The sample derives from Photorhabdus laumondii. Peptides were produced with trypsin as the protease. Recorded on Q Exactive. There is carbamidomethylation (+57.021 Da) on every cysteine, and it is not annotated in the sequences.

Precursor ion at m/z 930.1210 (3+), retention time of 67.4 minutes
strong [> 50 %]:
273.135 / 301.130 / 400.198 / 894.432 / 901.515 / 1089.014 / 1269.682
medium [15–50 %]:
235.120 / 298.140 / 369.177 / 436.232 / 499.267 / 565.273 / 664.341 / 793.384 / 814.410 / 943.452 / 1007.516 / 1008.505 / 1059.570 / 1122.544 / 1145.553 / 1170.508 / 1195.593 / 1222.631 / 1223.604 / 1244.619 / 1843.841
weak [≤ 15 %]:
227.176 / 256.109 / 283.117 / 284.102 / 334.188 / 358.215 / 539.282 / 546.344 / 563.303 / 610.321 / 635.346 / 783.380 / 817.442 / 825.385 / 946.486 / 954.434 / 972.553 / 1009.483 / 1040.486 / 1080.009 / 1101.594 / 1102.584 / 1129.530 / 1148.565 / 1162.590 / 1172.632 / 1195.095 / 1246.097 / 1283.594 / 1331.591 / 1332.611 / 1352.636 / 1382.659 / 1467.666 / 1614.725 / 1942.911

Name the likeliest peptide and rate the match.
1. NWVVIPHVTQFDETDITEVENFR: 0.99

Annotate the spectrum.
273.135	a2
894.432	y7
301.130	b2
400.198	b3
1089.014	y18 2+
793.384	y6
664.341	y5
1007.516	y8
1122.544	y9
1223.604	y10
235.120	int. PH
1244.619	y21 2+
565.273	y4
1195.593	y20 2+ 13C
1843.841	y15
499.267	b4
1008.505	y8 13C
1145.553	y19 2+
436.232	y3
284.102	b2-NH3
1467.666	y12
1352.636	y11
1614.725	y13
1080.009	y18-H2O 2+
1040.486	y17 2+
334.188	int. PHV
1195.095	y20 2+
1942.911	y16
283.117	b2-H2O

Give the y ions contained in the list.
y3, y4, y5, y6, y7, y8, y9, y10, y11, y12, y13, y15, y16, y17, y18, y19, y20 and y21.

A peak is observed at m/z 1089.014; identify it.
The peak at m/z 1089.014 is the ion y18 2+, which here means the last 18 residues (PHVTQFDETDITEVENFR), charge 2+.

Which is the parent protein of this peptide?
Acetyltransferase component of pyruvate dehydrogenase complex (aceF, A0A6L9JLF1), residues 321 to 343.